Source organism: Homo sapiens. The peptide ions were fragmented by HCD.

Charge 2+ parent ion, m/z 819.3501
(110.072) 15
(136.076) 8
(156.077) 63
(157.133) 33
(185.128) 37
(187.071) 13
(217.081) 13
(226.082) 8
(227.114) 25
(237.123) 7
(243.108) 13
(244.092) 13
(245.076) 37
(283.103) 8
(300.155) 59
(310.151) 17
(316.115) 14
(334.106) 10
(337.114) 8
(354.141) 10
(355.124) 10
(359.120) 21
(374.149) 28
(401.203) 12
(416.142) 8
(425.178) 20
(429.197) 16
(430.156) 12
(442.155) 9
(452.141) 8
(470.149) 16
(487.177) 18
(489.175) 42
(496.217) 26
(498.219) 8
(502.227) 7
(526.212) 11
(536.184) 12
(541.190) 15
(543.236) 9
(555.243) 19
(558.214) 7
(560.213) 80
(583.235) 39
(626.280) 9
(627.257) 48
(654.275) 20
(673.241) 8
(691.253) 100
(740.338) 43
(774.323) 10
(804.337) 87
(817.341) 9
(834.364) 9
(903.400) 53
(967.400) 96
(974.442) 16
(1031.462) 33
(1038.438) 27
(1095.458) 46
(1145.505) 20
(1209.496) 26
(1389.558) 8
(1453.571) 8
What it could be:
1) IADENGAYLMADM[Oxidation]AH 99%
PTMs: oxidation on M13
Chemical formula: C68H104N18O25S2
Monoisotopic mass: 1636.6861 Da
Precursor mass error: -0.3 ppm
Protein: Serine hydroxymethyltransferase, cytosolic (SHMT1, P34896)
Protein positions: 217-231
Taxon: Homo sapiens
Peak annotations: 110.072 [immonium H]; 136.076 [immonium Y]; 156.077 [y1]; 157.133 [a2]; 185.128 [b2]; 187.071 [AD internal]; 217.081 [DE-CO internal]; 226.082 [EN-H2O internal]; 227.114 [y2]; 243.108 [NGA internal]; 244.092 [EN internal]; 245.076 [DE internal]; 300.155 [b3]; 310.151 [y3-CH4SO]; 316.115 [ADE internal]; 334.106 [ADM[Oxidation] internal]; 359.120 [DEN internal]; 374.149 [y3]; 401.203 [a4]; 416.142 [DENG internal]; 425.178 [y4-CH4SO]; 429.197 [b4]; 430.156 [ADEN internal]; 489.175 [y4]; 496.217 [y5-CH4SO]; 526.212 [b5-NH3]; 543.236 [b5]; 560.213 [y5]; 583.235 [b6-NH3]; 627.257 [y6-CH4SO]; 654.275 [b7-NH3]; 673.241 [y6-H2O]; 691.253 [y6]; 740.338 [y7-CH4SO]; 804.337 [y7]; 817.341 [b8-NH3]; 834.364 [b8]; 903.400 [y8-CH4SO]; 967.400 [y8]; 974.442 [y9-CH4SO]; 1031.462 [y10-CH4SO]; 1038.438 [y9]; 1095.458 [y10]; 1145.505 [y11-CH4SO]; 1209.496 [y11]; 1453.571 [y13]